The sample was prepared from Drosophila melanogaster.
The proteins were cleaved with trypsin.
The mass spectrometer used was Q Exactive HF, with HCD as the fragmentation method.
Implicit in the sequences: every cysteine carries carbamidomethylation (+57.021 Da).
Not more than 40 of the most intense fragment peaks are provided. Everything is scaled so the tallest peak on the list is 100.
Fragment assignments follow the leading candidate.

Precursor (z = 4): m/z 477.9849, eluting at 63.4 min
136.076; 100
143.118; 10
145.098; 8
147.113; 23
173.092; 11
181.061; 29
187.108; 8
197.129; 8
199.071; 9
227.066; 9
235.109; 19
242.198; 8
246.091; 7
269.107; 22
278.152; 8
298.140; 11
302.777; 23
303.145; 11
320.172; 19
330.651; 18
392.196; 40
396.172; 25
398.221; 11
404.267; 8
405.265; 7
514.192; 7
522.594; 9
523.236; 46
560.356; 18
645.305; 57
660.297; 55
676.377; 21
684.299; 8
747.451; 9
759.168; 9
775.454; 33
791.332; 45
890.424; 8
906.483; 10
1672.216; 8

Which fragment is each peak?
y1 +K at 147.113 | y2 +M at 278.152 | y4 +GG at 392.196 | y5 +M at 523.236 | y6 +H at 660.297 | y6++ at 330.651 | y7 +M at 791.332 | y7++ at 396.172 | y14+++ at 522.594 | y16++ +DV at 890.424 | b2-H2O at 227.066 | b5-H2O at 645.305 | int(TA-CO) at 145.098 | int(TA) at 173.092 | int(MGG) at 246.091 | int(MH) at 269.107 | int(YR) at 320.172 | imm. Y at 136.076

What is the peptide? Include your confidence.
EDVYRITAAVMHMGGMK
Reliability: 0.99

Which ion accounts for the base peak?
mz=136.076; ion=imm. Y; description=the immonium ion of tyrosine

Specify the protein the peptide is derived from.
Myosin heavy chain, muscle (Mhc, P05661), residues 346 to 362 (shared; other genes: 2).

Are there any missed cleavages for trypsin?
The peptide has 1, after R5.

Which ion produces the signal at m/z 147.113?
That peak, m/z 147.113, is y1: the last residue (K), charge 1+.